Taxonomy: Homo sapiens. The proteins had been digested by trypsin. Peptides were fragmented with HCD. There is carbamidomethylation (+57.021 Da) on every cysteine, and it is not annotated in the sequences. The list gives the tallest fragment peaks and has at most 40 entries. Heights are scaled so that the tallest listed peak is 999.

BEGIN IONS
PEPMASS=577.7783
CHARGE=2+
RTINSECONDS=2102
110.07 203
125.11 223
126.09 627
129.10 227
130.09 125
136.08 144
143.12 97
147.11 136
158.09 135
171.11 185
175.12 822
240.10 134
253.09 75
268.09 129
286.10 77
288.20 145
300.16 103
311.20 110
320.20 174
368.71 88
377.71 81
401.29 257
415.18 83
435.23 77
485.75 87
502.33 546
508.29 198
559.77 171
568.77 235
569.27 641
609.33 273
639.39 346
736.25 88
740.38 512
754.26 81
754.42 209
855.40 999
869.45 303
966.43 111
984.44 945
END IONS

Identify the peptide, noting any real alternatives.
[+42.0106]-KEDMTYAVR, 0.99

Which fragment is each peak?
136.08 = imm(Y) | 143.12 = a1 | 158.09 = y1-NH3 | 171.11 = b1 | 175.12 = y1 | 300.16 = b2 | 415.18 = b3 | 435.23 = int(TYAV) | 508.29 = y4 | 568.77 = precursor-H2O^2 | 569.27 = precursor-NH3^2 | 609.33 = y5 | 740.38 = y6 | 855.40 = y7 | 966.43 = y8-H2O | 984.44 = y8